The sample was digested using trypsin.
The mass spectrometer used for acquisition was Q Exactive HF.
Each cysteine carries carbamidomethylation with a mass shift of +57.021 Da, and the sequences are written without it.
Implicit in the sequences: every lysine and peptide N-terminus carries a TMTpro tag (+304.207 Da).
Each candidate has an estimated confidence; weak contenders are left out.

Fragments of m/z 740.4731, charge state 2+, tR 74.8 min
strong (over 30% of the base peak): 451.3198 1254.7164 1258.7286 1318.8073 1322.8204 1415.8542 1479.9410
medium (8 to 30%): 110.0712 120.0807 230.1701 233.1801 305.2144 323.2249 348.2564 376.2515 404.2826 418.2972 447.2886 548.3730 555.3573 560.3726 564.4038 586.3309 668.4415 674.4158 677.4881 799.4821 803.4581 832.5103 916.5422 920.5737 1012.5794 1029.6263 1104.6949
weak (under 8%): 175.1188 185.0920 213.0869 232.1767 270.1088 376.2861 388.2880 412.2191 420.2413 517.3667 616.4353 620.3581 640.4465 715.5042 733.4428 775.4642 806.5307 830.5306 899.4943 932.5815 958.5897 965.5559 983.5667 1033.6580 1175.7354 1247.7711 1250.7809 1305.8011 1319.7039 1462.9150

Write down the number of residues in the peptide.
8 residues in total.

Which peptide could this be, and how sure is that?
AALNELLK, 0.99

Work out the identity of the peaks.
305.2144 intact tag, 348.2564 a1, 376.2515 b1, 447.2886 b2, 451.3198 y1, 560.3726 b3, 564.4038 y2, 674.4158 b4, 677.4881 y3, 775.4642 a5, 803.4581 b5, 806.5307 y4, 916.5422 b6, 920.5737 y5, 1029.6263 b7, 1033.6580 y6, 1104.6949 y7, 1479.9410 prec